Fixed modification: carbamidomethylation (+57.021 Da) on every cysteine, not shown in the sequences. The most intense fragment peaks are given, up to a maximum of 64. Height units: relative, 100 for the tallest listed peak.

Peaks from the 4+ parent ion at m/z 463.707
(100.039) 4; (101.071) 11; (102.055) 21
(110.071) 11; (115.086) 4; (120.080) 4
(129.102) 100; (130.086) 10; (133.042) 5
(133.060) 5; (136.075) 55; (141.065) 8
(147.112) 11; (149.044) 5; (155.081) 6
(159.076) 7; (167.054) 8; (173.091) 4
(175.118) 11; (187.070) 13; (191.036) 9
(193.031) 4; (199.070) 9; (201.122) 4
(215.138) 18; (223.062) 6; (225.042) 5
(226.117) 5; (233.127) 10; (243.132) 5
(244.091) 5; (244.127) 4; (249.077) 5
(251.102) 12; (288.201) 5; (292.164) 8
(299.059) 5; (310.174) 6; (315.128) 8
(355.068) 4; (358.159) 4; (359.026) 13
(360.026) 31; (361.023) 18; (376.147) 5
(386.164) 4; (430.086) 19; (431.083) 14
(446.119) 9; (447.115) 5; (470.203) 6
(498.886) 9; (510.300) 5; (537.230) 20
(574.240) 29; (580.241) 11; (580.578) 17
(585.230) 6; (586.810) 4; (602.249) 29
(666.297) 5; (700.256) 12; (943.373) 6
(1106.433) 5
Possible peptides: {"LEDYKPYDKDDCYK": 0.99}
Mods: only the fixed ones
Monoisotopic mass: 1850.8033 Da
Cleavages seen: 12 of 13
Protein match: Bm6724 (Bm6724, A0A0I9N5K1)
Position in protein: 108-121
Protein's organism: Brugia malayi
Measured neutral mass: 1850.799 Da
What each peak is: [(147.112, "y1+"), (310.174, "y2+"), (470.203, "y3+"), (585.230, "y4+"), (700.256, "y5+"), (943.373, "y7+"), (315.128, "y7+++"), (1106.433, "y8+"), (602.249, "y9++"), (666.297, "y10++"), (498.886, "y11+++"), (537.230, "y12+++"), (580.241, "y13+++"), (243.132, "b2+"), (358.159, "b3+"), (129.102, "y1-H2O+"), (130.086, "y1-NH3+"), (292.164, "y2-H2O+"), (215.138, "a2+"), (376.147, "int PYD"), (102.055, "immonium E"), (133.042, "immonium C(cam)"), (136.075, "immonium Y"), (580.578, "y13+++ M+1")]

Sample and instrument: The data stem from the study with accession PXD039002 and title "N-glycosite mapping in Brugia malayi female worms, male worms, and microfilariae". The sample was sourced from Brugia malayi. The sample: material: whole worms; time: adult male; treatment: PNGase F deglycosylation in 18O water; extract: total tryptic peptides (no enrichment). The sample was digested using trypsin. Data acquired on Q Exactive.